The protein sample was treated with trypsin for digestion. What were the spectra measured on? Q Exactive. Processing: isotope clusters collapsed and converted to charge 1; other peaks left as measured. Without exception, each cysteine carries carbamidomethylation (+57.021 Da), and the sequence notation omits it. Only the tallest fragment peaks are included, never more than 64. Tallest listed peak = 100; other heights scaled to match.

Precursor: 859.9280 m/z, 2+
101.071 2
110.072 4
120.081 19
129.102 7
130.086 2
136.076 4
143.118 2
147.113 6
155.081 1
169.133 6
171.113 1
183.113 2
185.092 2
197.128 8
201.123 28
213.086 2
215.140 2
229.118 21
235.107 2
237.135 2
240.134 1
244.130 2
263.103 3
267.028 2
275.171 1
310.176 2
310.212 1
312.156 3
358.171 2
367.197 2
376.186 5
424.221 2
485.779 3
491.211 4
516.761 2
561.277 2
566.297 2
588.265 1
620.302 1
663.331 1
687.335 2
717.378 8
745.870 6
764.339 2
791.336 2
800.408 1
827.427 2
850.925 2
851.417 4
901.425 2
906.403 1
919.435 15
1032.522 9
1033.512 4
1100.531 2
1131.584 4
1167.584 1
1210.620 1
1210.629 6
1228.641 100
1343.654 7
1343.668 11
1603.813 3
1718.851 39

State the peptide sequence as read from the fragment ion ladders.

The precursor at m/z 859.9280 with charge 2+ has a neutral mass of 1717.841 Da.

In the y series, reading runs from the C-terminus and begins at water plus a proton (19.018):
y1 147.113: +128.095 = K
y2 310.176: +163.063 = Y
y3 367.197: +57.021 = G
y4 424.221: +57.024 = G
y5 561.277: +137.056 = H
y6 717.378: +156.101 = R
y8 919.435: +202.057 = tentatively D + S, order unknown
y9 1032.522: +113.087 = L/I
y10 1131.584: +99.062 = V
y11 1228.641: +97.057 = P
y12 1343.668: +115.027 = D
y14 1603.813: +260.145 = tentatively F + L/I, order unknown
What remains between the final y ion and the whole peptide (MH+)? 115.04 = D

Here is the b series, read from the N-terminus and starting from a proton (1.007):
b2 229.118: +228.111 = tentatively D + L/I, or E + V, or M + P, order unknown
b3 376.186: +147.068 = F
b4 491.211: +115.025 = D
b5 588.265: +97.054 = P
b6 687.335: +99.070 = V
b7 800.408: +113.073 = L/I

The complement of y 1603.813 lies 113.08 from b 229.118: L/I

Together the steps give DLFDPVL[202.057 Da]RHGGYK, with each open stretch written as its mass. Any L could be I.

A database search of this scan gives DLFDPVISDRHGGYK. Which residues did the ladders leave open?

202.057 Da is SD, whose residues add up to 202.059.
Peptide mass: 1717.842 Da (calculated).

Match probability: 99%
Ion assignments:
- immonium H, 110.072
- immonium F, 120.081
- y1-H2O, 129.102
- y1-NH3, 130.086
- immonium Y, 136.076
- y1, 147.113
- PV-CO internal, 169.133
- DP-CO internal, 185.092
- PV internal, 197.128
- a2, 201.123
- DP internal, 213.086
- b2, 229.118
- FD-CO internal, 235.107
- FD internal, 263.103
- y2, 310.176
- PVI internal, 310.212
- DPV internal, 312.156
- b3-H2O, 358.171
- y3, 367.197
- b3, 376.186
- y4, 424.221
- b4, 491.211
- y9²⁺, 516.761
- y5, 561.277
- y10²⁺, 566.297
- b5, 588.265
- y12-H2O²⁺, 663.331
- b6, 687.335
- y6, 717.378
- y13²⁺, 745.870
- b7, 800.408
- precursor-H2O²⁺, 850.925
- precursor-NH3²⁺, 851.417
- y8-H2O, 901.425
- y8, 919.435
- y9, 1032.522
- y10, 1131.584
- y11-H2O, 1210.629
- y11, 1228.641
- y12, 1343.668
- y14, 1603.813
- precursor, 1718.851